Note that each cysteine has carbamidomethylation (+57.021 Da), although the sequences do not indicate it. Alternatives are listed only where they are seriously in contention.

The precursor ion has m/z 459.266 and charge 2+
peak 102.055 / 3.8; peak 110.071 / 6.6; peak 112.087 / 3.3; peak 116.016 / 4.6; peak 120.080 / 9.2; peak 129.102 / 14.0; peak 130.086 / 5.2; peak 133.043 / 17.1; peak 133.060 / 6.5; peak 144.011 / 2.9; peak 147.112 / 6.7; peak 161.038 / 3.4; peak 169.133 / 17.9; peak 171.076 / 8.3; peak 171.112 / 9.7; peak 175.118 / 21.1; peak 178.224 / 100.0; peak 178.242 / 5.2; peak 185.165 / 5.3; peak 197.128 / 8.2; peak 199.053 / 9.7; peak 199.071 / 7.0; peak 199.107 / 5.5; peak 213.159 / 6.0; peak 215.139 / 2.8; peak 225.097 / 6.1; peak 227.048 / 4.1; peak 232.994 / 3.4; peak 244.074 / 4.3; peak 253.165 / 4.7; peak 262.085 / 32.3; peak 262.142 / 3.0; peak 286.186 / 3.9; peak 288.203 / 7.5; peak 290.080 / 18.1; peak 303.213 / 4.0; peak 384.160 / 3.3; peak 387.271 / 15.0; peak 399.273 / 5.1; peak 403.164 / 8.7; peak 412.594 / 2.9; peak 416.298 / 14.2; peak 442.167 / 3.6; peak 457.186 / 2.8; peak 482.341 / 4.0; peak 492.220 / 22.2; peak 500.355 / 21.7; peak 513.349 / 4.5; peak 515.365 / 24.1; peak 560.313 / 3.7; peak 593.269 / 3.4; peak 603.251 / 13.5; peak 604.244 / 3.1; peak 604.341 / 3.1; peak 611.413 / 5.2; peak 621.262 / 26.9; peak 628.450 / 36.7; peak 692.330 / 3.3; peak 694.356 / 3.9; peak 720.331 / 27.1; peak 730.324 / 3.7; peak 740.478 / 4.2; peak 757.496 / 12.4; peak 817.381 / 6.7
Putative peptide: CELVIRK
Match probability: 50%
Close rivals: CEIVIRK (50%)
These differ only by I and L, which have the same mass.
Explained peaks (top candidate): 102.055 (imm(E)); 112.087 (imm(R-NH3)); 129.102 (y1-H2O); 130.086 (y1-NH3); 133.043 (a1); 147.112 (y1); 262.085 (a2); 286.186 (y2-NH3); 290.080 (b2); 303.213 (y2); 399.273 (y3-NH3); 403.164 (b3); 416.298 (y3); 482.341 (int(LVIR)); 515.365 (y4); 628.450 (y5); 757.496 (y6)

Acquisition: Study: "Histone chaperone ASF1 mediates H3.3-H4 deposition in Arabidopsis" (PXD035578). The sample was sourced from Arabidopsis thaliana. The sample: strain: Col-0; method: IP-MS, 140 min gradient, Orbitrap. Enzyme used for proteolysis: trypsin. Tandem mass spectra were obtained by HCD.